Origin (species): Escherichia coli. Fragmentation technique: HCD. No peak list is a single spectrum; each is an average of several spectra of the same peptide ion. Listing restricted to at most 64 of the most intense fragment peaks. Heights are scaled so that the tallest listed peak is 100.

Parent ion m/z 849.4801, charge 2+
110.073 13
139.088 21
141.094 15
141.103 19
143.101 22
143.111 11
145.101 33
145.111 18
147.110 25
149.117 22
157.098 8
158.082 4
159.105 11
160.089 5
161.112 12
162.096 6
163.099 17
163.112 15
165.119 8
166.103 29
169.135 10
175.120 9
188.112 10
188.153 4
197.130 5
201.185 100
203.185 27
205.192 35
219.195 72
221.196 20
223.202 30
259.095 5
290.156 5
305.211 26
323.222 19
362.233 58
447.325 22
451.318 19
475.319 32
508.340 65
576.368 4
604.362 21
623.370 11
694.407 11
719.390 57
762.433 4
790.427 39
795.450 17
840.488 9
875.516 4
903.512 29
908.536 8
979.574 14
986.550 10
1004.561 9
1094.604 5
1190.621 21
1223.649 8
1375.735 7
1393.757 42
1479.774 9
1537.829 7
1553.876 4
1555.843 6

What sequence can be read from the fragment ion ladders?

Precursor m/z 849.4801, charge 2+, neutral mass 1696.946 Da.

From the C-terminus, the y series, with water plus one proton (19.018) as its origin:
y1 451.318: +432.300 = K(+304.21)
y2 508.340: +57.022 = G
y3 623.370: +115.030 = D
y4 694.407: +71.037 = A
y5 795.450: +101.043 = T
y6 908.536: +113.086 = L/I
y7 979.574: +71.038 = A
y8 1094.604: +115.030 = D
y9 1223.649: +129.045 = E
From the last y ion up to MH+: 474.30 = a gap, perhaps A + V, or G + L/I, after taking off the terminal +304.21

b series, reading in from the N-terminus, initial value a proton (1.007):
b1 362.233: +361.226 = G with the terminal +304.21
b2 475.319: +113.086 = L/I
b3 604.362: +129.043 = E
b4 719.390: +115.028 = D
b5 790.427: +71.037 = A
b6 903.512: +113.085 = L/I
b7 1004.561: +101.049 = T
b? 1190.621: +186.060 = a gap, perhaps W, or A + D, or E + G
Final b -> MH+ less water: 489.32 = a gap, perhaps G + K(+304.21)

Peptide match (+304.21)-GIEDALTADGK(+304.21); calc. mass 1696.946 Da. The ladders do not distinguish L from I.

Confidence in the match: very high, 99%
Interpreted peaks: cleaved tag = 305.211; b1 = 362.233; a2 = 447.325; y1 = 451.318; b2 = 475.319; y2 = 508.340; a3 = 576.368; b3 = 604.362; y3 = 623.370; y4 = 694.407; b4 = 719.390; a5 = 762.433; b5 = 790.427; y5 = 795.450; precursor-H2O 2+ = 840.488; a6 = 875.516; b6 = 903.512; y6 = 908.536; y7 = 979.574; b7-H2O = 986.550; b7 = 1004.561; y8 = 1094.604; b9 = 1190.621; y9 = 1223.649